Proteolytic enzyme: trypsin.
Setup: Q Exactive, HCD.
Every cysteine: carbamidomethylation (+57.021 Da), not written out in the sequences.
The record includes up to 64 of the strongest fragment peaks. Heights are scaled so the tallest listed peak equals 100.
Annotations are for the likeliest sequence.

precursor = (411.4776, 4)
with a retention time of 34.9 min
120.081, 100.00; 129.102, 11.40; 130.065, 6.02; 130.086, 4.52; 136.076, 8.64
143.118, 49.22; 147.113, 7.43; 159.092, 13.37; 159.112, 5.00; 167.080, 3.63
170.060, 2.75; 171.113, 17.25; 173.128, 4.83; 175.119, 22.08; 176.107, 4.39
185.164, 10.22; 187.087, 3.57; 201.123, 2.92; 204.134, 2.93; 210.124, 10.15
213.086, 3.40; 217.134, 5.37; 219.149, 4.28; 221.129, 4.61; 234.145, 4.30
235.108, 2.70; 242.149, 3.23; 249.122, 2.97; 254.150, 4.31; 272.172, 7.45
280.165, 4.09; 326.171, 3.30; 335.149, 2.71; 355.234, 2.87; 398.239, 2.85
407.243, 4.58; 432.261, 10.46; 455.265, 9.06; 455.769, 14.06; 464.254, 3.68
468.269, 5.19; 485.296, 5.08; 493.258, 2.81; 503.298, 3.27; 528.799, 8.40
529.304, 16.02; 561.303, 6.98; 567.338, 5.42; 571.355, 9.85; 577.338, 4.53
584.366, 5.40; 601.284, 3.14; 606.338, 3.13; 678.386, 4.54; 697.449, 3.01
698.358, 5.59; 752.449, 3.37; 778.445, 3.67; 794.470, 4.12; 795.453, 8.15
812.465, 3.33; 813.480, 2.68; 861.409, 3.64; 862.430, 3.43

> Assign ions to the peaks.
175.119,y1
432.261,y3
561.303,y4
698.358,y5
171.113,b2
355.234,b4
143.118,a2
242.149,int GIA
136.076,immonium Y

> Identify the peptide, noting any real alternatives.
  IGIALNSLYHEKER, firm

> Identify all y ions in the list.
y1, y3, y4 and y5.